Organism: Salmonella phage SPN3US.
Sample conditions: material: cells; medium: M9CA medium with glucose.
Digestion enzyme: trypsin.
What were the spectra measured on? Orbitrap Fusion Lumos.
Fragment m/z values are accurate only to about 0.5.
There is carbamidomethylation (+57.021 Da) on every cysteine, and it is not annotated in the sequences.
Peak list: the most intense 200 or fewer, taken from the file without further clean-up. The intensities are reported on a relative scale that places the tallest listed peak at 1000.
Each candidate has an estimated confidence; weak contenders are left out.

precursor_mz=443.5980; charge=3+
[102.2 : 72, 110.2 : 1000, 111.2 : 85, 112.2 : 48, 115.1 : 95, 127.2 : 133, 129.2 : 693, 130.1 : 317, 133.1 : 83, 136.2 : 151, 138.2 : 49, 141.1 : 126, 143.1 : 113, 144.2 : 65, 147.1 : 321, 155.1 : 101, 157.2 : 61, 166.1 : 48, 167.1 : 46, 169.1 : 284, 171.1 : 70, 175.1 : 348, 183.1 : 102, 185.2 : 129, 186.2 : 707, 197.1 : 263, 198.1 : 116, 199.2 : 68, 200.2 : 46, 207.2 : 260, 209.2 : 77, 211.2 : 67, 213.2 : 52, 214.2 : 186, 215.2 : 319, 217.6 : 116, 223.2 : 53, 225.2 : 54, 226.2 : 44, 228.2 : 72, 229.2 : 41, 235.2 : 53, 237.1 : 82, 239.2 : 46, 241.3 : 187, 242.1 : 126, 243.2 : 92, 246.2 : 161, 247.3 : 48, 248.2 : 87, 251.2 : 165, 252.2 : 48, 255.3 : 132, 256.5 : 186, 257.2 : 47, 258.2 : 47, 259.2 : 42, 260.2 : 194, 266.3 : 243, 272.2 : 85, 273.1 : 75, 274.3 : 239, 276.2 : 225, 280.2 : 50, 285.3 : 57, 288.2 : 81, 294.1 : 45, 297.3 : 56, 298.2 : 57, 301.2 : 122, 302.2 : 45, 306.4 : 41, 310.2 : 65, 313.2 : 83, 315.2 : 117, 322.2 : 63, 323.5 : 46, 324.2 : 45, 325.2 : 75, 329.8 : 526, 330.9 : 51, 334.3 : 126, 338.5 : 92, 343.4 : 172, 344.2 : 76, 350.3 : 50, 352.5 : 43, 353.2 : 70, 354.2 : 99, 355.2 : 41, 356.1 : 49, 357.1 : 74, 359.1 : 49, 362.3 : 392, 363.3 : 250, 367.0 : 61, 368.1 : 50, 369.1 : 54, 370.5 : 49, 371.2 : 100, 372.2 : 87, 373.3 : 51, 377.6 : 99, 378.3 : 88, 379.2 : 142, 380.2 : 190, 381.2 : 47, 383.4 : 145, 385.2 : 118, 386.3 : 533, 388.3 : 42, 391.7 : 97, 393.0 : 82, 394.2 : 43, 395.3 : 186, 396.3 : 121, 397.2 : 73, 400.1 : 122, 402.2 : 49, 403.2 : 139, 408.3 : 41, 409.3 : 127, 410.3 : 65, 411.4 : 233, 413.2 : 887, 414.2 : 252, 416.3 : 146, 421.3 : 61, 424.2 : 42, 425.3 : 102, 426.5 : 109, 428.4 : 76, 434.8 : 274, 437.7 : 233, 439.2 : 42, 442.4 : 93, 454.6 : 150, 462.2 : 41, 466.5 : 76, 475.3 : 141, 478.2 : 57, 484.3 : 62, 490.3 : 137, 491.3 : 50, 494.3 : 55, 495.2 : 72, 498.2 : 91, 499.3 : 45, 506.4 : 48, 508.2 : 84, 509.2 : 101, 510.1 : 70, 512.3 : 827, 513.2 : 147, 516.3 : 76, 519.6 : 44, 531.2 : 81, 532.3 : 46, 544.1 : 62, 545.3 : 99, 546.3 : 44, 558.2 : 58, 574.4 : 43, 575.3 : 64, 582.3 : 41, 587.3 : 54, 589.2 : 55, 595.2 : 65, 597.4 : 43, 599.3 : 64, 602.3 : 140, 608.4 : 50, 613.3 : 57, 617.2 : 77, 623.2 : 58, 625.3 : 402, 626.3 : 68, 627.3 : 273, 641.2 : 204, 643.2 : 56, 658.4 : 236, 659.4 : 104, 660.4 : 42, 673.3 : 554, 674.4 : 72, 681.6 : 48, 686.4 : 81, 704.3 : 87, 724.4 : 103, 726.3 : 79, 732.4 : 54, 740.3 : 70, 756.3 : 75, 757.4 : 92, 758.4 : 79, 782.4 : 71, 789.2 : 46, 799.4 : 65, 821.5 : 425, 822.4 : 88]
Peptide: ELHKPVIVHTR (confident, 99%)
Modified residues: none
Calculated mass: 1327.7725 Da
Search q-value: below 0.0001
Order not fixed by the main ion series: E1-H3
Peak annotations:
175.1  y1
276.2  y2
413.2  y3
512.3  y4
625.3  y5
313.2  y5^2
724.4  y6
821.5  y7
411.4  y7^2
475.3  y8^2
380.2  b3
704.3  b6
409.3  b7^2
490.3  b4-H2O
215.2  a2
110.2  immonium H
381.2  b3+i
414.2  y3+i
513.2  y4+i
626.3  y5+i
822.4  y7+i